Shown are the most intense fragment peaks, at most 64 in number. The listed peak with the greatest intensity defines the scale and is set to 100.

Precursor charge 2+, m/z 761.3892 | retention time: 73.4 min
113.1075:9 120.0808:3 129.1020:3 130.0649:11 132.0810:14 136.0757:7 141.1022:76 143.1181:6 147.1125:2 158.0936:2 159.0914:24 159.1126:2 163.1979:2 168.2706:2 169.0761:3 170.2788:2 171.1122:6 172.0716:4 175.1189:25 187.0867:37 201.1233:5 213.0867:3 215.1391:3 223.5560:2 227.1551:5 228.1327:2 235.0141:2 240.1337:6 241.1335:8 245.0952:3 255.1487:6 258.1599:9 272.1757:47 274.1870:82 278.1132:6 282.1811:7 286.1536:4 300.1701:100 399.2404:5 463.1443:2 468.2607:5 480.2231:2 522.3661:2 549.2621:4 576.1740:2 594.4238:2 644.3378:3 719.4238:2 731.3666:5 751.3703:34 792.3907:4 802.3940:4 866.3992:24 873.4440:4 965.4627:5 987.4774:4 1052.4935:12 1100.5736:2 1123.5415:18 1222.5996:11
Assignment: LWVASVDYQADVR, 99%
Molecular formula: C69H104N18O21
Calculated mass: 1520.7623 Da
Precursor mass error: +1.0 ppm
Cleavages seen: 8 of 12
Residues the ladder does not order: L1-W2, Y8-D11
Fragment annotation: 136.08 -> Y immonium, 143.12 -> int VA-CO, 158.09 -> y1-NH3+, 159.09 -> W immonium, 171.11 -> int VA, 175.12 -> y1+, 258.16 -> int WV-CO, 272.18 -> a2+, 274.19 -> y2+, 286.15 -> int WV, 300.17 -> b2+, 399.24 -> b3+, 751.37 -> y6+, 866.40 -> y7+, 965.46 -> y8+, 1052.49 -> y9+, 1123.54 -> y10+, 1222.60 -> y11+

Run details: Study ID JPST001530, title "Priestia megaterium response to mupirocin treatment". The sample is from Priestia megaterium NBRC 15308 = ATCC 14581. Proteins were cut into peptides with trypsin. The experiment used Q Exactive as its mass spectrometer.